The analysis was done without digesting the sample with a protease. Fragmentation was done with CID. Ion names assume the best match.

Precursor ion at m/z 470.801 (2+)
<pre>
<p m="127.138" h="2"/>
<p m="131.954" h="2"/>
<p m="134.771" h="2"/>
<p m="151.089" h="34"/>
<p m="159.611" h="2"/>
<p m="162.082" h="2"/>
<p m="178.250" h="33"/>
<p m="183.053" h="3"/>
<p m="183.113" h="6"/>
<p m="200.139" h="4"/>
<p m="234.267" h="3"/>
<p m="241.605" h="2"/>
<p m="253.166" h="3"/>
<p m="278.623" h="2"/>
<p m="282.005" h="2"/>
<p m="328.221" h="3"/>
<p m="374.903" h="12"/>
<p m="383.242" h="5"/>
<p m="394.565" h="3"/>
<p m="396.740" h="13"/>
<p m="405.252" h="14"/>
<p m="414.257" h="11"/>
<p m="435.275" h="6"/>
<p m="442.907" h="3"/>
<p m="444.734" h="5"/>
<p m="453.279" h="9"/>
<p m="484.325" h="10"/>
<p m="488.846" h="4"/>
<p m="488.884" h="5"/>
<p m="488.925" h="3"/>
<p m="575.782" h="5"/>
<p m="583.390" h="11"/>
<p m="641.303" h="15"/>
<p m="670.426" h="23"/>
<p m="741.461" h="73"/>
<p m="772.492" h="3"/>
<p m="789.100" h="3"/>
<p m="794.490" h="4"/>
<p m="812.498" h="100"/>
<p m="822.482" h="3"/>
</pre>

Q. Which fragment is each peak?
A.
183.113 → b2-NH3
200.139 → b2
253.166 → b3-H2O
328.221 → y3
396.740 → b8-NH3 2+
405.252 → b8 2+
484.325 → y4
583.390 → y5
670.426 → y6
741.461 → y7
794.490 → y8-H2O
812.498 → y8

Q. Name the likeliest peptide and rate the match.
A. KAASVRPVL
Conf.: 99%
Also possible: -

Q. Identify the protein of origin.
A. Vacuolar protein sorting-associated protein 16 homolog (VPS16, Q9H269), residues 58 to 66.

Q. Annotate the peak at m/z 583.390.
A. The m/z 583.390 peak is y5, meaning the last 5 residues (VRPVL), charge 1+.